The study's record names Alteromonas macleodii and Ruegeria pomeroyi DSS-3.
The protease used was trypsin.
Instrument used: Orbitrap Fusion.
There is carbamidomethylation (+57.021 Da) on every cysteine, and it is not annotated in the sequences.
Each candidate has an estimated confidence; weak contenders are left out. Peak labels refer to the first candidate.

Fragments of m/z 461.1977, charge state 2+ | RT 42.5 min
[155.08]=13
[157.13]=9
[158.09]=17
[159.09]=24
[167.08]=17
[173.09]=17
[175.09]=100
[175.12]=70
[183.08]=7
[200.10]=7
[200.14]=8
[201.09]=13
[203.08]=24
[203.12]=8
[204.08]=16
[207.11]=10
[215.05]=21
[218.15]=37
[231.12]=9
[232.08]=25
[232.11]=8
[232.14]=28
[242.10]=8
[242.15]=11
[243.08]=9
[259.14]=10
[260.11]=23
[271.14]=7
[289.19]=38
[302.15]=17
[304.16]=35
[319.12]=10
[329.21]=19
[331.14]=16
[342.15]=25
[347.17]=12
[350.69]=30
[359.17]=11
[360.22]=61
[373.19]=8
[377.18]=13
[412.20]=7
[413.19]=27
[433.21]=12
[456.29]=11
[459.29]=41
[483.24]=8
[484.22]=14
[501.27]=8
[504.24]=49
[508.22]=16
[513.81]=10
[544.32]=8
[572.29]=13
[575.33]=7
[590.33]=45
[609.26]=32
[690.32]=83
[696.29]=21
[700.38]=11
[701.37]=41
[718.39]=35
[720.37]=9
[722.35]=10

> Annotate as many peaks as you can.
175.12 (y1 +R), 304.16 (y2 +E), 433.21 (y3 +E), 504.24 (y4 +A), 690.32 (y5 +W), 232.08 (b2 +AC), 158.09 (y1-NH3), 204.08 (a2), 159.09 (Imm-W)

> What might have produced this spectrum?
ACWAEER - 99%
Further peaks fit a co-eluting peptide: AMQMVAAAK [z=2] - 203.08 (b2), 218.15 (y2), 289.19 (y3), 331.14 (b3), 360.22 (y4), 459.29 (y5), 590.33 (y6), 718.39 (y7)